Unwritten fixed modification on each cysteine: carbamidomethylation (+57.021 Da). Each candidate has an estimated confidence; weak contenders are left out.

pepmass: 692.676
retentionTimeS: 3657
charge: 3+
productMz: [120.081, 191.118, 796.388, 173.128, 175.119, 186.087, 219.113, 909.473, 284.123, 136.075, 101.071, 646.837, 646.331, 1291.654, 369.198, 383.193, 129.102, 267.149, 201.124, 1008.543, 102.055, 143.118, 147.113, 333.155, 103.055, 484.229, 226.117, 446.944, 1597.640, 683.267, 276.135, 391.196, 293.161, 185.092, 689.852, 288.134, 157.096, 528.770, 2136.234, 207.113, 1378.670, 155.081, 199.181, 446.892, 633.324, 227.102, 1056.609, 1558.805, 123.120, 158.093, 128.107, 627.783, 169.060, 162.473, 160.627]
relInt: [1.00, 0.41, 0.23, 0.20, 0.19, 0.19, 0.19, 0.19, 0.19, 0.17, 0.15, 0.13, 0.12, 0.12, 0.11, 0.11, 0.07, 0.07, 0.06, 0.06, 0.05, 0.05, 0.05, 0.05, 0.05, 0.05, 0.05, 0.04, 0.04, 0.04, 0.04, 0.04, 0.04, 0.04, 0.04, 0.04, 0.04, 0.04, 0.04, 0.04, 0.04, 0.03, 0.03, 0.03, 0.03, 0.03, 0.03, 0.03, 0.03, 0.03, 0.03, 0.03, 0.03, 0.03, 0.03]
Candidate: AFGQFFSPGEVIYNKTDR (confidence 0.99)
Explained intensity: 73%
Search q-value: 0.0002
From protein: Mucin-5B (MUC5B, Q9HC84)
Location: 4947-4964
Stretches of unproven order: A1-F2, Q4-F6, P8-E10, N14-K15, T16-D17
Fragment assignments:
120.08	immonium F
191.12	a2
796.39	y6
175.12	y1
186.09	internal GQ
219.11	b2
909.47	y7
284.12	internal PGE
136.08	immonium Y
101.07	immonium Q
646.84	y11++ 13C
646.33	y11++
1291.65	y11
383.19	internal PGEV
1008.54	y8
102.06	immonium E
333.16	internal FGQ
276.14	b3
391.20	y3
185.09	internal SP
689.85	y12++
157.10	internal SP-CO
1378.67	y12
155.08	internal PG
633.32	y5
158.09	y1-NH3

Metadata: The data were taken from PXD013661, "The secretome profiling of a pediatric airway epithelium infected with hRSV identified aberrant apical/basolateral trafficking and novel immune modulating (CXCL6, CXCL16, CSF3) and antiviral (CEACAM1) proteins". The sample is from Homo sapiens. Sample conditions: material: well-differentiated pediatric bronchial epithelial cell culture secretome; time: 96 hours post-infection. The digestion used trypsin. How were the spectra acquired? On Q Exactive, using HCD.